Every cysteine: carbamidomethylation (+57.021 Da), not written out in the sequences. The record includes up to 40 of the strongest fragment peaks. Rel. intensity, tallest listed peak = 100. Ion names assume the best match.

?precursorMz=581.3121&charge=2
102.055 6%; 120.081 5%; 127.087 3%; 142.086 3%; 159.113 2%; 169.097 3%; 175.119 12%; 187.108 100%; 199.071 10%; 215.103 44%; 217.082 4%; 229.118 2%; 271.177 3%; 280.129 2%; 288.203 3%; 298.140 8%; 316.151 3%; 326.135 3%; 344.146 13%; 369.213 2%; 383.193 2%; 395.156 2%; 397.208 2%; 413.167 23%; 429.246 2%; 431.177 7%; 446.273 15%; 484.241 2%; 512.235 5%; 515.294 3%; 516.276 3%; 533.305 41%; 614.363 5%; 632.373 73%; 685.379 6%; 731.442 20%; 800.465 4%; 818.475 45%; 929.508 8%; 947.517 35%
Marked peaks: immonium E at 102.055, y1 at 175.119, a2 at 187.108, int(ES-H2O) at 199.071, b2 at 215.103, int(ES) at 217.082, int(VE) at 229.118, y2-NH3 at 271.177, y2 at 288.203, a3 at 316.151, b3-H2O at 326.135, b3 at 344.146, b4-H2O at 413.167, y4-NH3 at 429.246, b4 at 431.177, y4 at 446.273, b5-H2O at 512.235, y5-H2O at 515.294, y5-NH3 at 516.276, y5 at 533.305, y6-H2O at 614.363, y6 at 632.373, y7 at 731.442, y8-H2O at 800.465, y8 at 818.475, y9-H2O at 929.508, y9 at 947.517
Best candidate: DVESVVSGTLR
Confidence: 99%
Other candidates: nothing close
Molecular formula: C48H84N14O19
Calculated mass: 1160.6037 Da
Share of listed intensity explained: 92%
Protein's organism: Homo sapiens

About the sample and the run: The sample derives from Homo sapiens. Sample details: clinical group: histologically normal; time: adult; material: kidney; extract: basic reversed-phase peptide fractionation; method: basic reversed-phase fractionation, LTQ Orbitrap Velos; fraction: 05. The data were collected using HCD fragmentation.